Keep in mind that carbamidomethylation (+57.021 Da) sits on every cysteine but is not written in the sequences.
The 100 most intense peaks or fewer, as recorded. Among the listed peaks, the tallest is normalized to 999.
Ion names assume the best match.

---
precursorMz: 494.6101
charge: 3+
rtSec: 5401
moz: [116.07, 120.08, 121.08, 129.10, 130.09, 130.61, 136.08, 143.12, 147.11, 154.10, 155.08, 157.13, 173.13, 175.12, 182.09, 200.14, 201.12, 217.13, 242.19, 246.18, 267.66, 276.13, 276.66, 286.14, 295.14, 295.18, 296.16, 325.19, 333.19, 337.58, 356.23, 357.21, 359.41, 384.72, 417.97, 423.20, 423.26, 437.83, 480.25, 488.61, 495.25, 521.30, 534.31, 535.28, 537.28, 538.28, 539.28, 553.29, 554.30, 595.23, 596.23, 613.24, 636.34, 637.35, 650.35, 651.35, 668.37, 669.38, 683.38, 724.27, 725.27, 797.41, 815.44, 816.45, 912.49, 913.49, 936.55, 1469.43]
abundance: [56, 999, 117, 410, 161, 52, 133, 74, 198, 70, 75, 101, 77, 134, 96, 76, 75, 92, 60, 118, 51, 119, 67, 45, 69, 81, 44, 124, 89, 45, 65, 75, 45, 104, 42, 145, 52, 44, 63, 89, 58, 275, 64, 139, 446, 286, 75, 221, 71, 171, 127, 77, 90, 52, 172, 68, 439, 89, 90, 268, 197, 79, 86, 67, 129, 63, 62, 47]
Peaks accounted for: [(147.11, "y1 +K"), (246.18, "y2 +V"), (521.30, "y4 +FQ"), (668.37, "y5 +F"), (815.44, "y6 +F"), (912.49, "y7 +P"), (129.10, "y1-H2O"), (130.09, "y1-NH3"), (356.23, "y3-H2O"), (357.21, "y3-NH3"), (182.09, "b2-H2O"), (295.18, "b3-H2O"), (296.16, "b3-NH3"), (423.26, "b4-H2O"), (553.29, "b5-NH3"), (276.66, "b5-H2O²⁺"), (650.35, "b6-NH3"), (325.19, "b6-H2O²⁺"), (797.41, "b7-NH3"), (488.61, "prec-H2O³⁺"), (242.19, "internal-IK"), (276.13, "internal-FQ"), (295.14, "internal-FF"), (423.20, "internal-FFQ"), (120.08, "Imm-F"), (121.08, "Imm-F M+1"), (554.30, "b5-NH3 M+1"), (651.35, "b6-NH3 M+1"), (669.38, "y5 M+1"), (816.45, "y6 M+1"), (913.49, "y7 M+1")]
Sequence: QAIKEPFFFQVK
Estimated probability: 0.99
Modified residues: none
Calculated monoisotopic mass: 1480.8078 Da
Precursor mass error: +0.4 ppm
Explained intensity: 56%
Backbone bonds with an ion: 6 of 11
Observed mass: 1480.808 Da

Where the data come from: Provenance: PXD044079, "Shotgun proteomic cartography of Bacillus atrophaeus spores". Source species: Bacillus atrophaeus ATCC 9372. Sample details: strain: ATCC 9372; material: spores; extract: SDS-PAGE single band, trypsin digest. Proteolysis was carried out with trypsin. Which instrument? Q Exactive HF.